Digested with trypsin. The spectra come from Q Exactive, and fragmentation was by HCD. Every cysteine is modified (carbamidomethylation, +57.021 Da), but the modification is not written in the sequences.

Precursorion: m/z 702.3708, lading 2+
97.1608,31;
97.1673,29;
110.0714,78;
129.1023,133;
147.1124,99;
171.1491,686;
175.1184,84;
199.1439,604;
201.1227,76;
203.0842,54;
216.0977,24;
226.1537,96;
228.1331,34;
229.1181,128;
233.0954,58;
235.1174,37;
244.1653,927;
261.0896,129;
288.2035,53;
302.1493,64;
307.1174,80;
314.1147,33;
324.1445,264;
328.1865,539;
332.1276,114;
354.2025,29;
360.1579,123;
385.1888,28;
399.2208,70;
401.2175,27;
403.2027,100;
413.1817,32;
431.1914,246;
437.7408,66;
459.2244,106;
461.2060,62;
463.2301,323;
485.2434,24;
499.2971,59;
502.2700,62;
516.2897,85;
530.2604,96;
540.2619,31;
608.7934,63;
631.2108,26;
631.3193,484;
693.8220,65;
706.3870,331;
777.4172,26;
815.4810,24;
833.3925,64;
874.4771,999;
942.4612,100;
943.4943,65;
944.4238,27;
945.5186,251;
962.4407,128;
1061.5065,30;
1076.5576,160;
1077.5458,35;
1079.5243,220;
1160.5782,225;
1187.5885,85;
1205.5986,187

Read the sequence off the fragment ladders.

Precursor m/z = 702.3708, charge = 2+, neutral mass = 1402.727 Da.

For the y series, read from the C-terminus and start from water plus a proton (19.018):
y1 147.1124: +128.0946 = K
y2 244.1653: +97.0529 = P
y 706.3870: +462.2217 = a stretch of undetermined residues
y 777.4172: +71.0302 = A
y 874.4771: +97.0599 = P
y 945.5186: +71.0415 = A
y 1076.5576: +131.0390 = M
y 1205.5986: +129.0410 = E
Final y -> MH+: 198.14 = a mass that would fit V + V

Start at 1.007 (a proton) and follow the b series from the N-terminus:
b2 199.1439: +198.1366 = a mass that would fit V + V
b3 328.1865: +129.0426 = E
b4 459.2244: +131.0379 = M
b5 530.2604: +71.0360 = A
b 1160.5782: +630.3178 = a stretch of undetermined residues
From the last b ion to the whole peptide (MH+ - H2O): 225.15 = perhaps K + P (order unknown)

These singly charged ions give only part of the sequence: [198.1366]EMAPA[462.2217]PK.

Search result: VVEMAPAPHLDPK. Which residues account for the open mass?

- VV: calculated 198.137, observed 198.1366
- PHLD: calculated 462.223, observed 462.2217
Calculated mass 1402.728 Da; observed 1402.727 Da.

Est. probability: 99%
Annotated peaks: {"147.11": "y1", "244.17": "y2", "706.39": "y6", "777.42": "y7", "874.48": "y8", "437.74": "y8(2+)", "945.52": "y9", "1076.56": "y10", "1205.60": "y11", "199.14": "b2", "328.19": "b3", "459.22": "b4", "530.26": "b5", "1160.58": "b11", "129.10": "y1-H2O", "226.15": "y2-H2O", "1187.59": "y11-H2O", "171.15": "a2", "502.27": "a5", "201.12": "internal VE-CO", "203.08": "internal MA", "229.12": "internal VE", "233.10": "internal EM-CO", "235.12": "internal PH", "261.09": "internal EM", "314.11": "internal EMA-H2O", "332.13": "internal EMA", "360.16": "internal VEM", "463.23": "internal PHLD", "516.29": "internal PAPHL", "631.32": "internal PAPHLD", "110.07": "imm. H"}